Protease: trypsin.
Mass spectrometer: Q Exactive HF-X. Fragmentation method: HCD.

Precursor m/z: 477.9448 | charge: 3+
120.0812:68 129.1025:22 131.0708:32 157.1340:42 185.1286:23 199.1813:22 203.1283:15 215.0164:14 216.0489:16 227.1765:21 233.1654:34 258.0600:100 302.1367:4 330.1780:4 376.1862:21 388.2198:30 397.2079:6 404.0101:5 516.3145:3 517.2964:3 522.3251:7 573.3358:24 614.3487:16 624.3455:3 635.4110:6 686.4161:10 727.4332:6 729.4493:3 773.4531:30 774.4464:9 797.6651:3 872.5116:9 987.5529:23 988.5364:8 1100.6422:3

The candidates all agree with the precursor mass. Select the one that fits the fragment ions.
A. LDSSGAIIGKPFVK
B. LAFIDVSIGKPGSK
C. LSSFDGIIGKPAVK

Best fit: B
How many b and y ions match? 0 for A, 10 for B and 0 for C.

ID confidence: 99%
Peak annotations:
120.0812  immonium F
157.1340  a(2)
773.4531  y(8)
388.2198  y(4)
573.3358  y(6)
185.1286  b(2)
987.5529  y(10)
129.1025  y(1)-H2O
376.1862  internal FID
686.4161  y(7)
872.5116  y(9)
302.1367  internal DVS
516.3145  y(5)
1100.6422  y(11)
624.3455  y(12)²⁺